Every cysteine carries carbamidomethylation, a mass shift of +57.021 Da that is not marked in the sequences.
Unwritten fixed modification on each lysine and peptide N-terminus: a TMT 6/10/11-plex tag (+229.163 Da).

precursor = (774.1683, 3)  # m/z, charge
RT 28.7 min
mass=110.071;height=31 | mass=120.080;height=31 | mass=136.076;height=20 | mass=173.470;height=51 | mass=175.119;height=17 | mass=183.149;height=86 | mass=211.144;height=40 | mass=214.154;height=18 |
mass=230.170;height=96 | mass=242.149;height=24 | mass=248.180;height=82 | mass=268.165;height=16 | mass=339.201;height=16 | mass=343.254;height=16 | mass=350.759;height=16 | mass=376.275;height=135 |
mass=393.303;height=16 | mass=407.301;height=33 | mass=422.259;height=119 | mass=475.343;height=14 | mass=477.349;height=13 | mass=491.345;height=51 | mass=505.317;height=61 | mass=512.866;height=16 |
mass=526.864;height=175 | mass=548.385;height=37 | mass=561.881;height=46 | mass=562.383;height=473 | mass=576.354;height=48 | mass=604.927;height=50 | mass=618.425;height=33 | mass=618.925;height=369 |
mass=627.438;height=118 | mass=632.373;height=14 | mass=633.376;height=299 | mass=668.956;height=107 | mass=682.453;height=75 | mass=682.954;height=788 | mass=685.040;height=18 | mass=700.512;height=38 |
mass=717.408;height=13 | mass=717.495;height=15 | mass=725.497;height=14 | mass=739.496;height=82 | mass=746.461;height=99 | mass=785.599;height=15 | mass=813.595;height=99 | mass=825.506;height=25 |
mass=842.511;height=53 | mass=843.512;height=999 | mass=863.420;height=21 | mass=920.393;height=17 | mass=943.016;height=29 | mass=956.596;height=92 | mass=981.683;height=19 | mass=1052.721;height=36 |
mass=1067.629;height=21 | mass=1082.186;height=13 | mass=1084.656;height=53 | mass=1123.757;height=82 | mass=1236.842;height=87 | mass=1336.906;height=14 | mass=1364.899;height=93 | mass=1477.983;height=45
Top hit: LKIPAAAIQIPIGAEK (confident)
Calculated mass: 2319.4862 Da
Precursor mass error: -1.4 ppm
Share of listed intensity explained: 83%
Protein: Elongation factor G, mitochondrial (MEF1, G0SBX5)
Protein's organism: Chaetomium thermophilum
Order not shown by the fragments: P4-A5
Fragment assignments: 183.15 = int. IP-CO, 211.14 = int. IP, 214.15 = int. IQ-CO, 230.17 = cleaved tag, 242.15 = int. IQ, 268.17 = int. PIG, 339.20 = int. QIP, 343.25 = b1, 350.76 = b2²⁺, 376.28 = y1, 407.30 = b3²⁺, 422.26 = y6²⁺, 491.35 = b5²⁺, 505.32 = y2, 526.86 = b6²⁺, 562.38 = b7²⁺, 576.35 = y3, 618.93 = b8²⁺, 633.38 = y4, 682.95 = b9²⁺, 700.51 = b2, 739.50 = b10²⁺, 746.46 = y5, 785.60 = a3, 813.60 = b3, 825.51 = y6-H2O, 843.51 = y6, 956.60 = y7, 981.68 = b5, 1052.72 = b6, 1067.63 = y8-NH3, 1084.66 = y8, 1123.76 = b7, 1236.84 = b8, 1336.91 = a9, 1364.90 = b9, 1477.98 = b10

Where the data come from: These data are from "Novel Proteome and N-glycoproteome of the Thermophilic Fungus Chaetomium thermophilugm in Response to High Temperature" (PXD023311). The sample analysed here came from Thermochaetoides thermophila. Conditions of this sample: strain: CGMCC 3.17990; material: mycelium; medium: CCM medium; time: 3 days growth; temperature: 30, 50 and 55 °C mixed in one TMT set; fraction: 12. Enzymatic digestion was performed using trypsin. The mass spectrometer used was Q Exactive Plus, with HCD as the fragmentation method.